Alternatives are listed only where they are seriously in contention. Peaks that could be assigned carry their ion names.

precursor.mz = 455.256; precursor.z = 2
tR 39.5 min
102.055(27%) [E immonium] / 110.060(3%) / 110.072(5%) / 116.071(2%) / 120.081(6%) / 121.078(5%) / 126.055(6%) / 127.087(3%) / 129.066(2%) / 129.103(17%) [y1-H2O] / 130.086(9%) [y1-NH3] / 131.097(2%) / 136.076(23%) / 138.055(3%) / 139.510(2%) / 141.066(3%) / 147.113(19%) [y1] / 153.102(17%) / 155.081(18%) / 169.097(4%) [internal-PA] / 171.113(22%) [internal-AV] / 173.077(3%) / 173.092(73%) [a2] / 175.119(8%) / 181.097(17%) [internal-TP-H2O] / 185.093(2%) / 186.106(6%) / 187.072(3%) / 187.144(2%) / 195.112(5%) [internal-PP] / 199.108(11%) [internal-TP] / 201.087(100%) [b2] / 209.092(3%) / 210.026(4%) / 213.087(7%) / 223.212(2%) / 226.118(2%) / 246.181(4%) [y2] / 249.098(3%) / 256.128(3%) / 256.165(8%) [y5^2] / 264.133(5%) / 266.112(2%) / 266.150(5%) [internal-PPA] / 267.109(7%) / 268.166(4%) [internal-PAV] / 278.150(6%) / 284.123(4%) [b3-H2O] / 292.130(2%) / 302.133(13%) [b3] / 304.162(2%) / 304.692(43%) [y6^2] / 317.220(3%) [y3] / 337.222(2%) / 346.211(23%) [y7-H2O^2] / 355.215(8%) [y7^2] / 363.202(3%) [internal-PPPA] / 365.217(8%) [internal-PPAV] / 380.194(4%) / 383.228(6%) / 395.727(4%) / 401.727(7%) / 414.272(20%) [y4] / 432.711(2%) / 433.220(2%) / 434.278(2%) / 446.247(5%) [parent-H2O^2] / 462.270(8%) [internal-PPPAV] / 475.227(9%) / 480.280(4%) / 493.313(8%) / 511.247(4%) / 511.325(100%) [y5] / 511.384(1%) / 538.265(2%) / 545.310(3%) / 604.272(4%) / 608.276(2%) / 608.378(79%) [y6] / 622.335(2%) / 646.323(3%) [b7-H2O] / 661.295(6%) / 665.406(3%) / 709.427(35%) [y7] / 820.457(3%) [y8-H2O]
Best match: AETPPPAVK, probability 99%
Theoretical neutral mass: 908.4967 Da
Bond coverage: 7 of 8
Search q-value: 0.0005
Protein match: Legume lectin domain-containing protein (LOC112279185, A9SGF7)

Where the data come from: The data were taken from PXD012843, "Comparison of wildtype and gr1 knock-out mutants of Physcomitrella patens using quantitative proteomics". Species of origin: Physcomitrium patens. Experimental condition: material: protonema; treatment: high light; time: 1 h; mixed genotypes: wild type background (plastid roGFP2 sensor line) and gr1 knockout. Digestion of the proteins employed trypsin. How were the spectra acquired? On Q Exactive, using HCD.